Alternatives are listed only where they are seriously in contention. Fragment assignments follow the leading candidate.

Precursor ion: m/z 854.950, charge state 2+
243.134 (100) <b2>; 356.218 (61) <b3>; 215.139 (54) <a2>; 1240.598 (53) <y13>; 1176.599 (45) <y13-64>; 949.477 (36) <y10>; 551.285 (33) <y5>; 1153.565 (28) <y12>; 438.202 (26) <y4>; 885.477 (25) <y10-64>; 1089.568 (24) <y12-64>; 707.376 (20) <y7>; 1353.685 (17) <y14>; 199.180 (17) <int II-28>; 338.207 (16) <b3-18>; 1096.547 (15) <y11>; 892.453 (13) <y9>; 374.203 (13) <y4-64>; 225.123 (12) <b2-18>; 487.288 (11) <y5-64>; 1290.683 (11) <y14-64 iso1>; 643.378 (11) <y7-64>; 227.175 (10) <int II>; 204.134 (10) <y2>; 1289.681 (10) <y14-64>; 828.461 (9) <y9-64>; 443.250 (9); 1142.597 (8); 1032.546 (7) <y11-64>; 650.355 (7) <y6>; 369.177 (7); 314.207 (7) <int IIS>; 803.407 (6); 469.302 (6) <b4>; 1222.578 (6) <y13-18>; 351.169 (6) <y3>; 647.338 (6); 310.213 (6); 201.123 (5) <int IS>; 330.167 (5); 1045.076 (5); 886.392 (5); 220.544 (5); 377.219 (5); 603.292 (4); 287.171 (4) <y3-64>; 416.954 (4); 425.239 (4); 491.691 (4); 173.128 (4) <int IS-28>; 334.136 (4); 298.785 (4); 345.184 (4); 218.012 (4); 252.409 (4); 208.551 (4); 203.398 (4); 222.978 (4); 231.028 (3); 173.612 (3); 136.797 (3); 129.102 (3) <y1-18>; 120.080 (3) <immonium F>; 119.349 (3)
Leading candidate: EIIISGFGGQGVLSM(+15.99)GK [high]
Backbone bonds with an ion: 13 of 16
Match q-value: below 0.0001
Measured neutral mass: 1707.885 Da
Residues the ladder does not order: E1-I2, G9-Q10, G16-K17

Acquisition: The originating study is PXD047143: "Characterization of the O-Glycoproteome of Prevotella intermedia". The sample under study is from Prevotella intermedia ATCC 25611 = DSM 20706. Sample conditions: strain: ATCC 25611. Protease used: trypsin. The instrument was Orbitrap Fusion Lumos.